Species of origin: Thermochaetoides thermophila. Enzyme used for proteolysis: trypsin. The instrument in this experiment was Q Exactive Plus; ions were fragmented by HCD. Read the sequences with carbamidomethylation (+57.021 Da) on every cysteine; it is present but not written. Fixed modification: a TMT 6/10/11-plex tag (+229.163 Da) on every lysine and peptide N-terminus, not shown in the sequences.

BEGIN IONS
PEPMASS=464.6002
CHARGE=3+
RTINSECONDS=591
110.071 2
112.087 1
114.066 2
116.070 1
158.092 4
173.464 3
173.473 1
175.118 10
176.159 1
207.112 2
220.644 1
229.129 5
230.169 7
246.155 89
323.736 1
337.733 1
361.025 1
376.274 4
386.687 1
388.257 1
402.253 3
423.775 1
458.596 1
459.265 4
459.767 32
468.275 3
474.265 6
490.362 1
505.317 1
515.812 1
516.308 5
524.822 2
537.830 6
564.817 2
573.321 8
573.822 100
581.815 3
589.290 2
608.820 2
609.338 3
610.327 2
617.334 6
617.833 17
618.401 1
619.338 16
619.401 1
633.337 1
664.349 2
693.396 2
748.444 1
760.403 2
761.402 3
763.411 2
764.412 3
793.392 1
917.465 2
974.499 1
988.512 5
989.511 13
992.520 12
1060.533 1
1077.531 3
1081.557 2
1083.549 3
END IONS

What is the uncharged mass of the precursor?
With 1.00728 as the proton mass, (m/z − 1.00728) × 3 = 1390.779 Da.

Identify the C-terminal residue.
Arginine (R)

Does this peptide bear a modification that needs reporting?
None.

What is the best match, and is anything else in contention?
SKEDLDAR
Est. probability: 0.99

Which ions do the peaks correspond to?
b6++ (573.822) | y2 (246.155) | b4++ (459.767) | y1 (175.118) | whole tag (230.169) | y4 (474.265) | y2-NH3 (229.129) | b5++ (516.308) | y1-NH3 (158.092) | b7++ (609.338) | b3++ (402.253) | b6-H2O++ (564.817) | y5 (589.290) | imm R-NH3 (112.087) | b2++ (337.733) | prec-H2O+++ (458.596)

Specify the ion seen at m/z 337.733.
At m/z 337.733: b2++, corresponding to the first 2 residues (SK), charge 2+.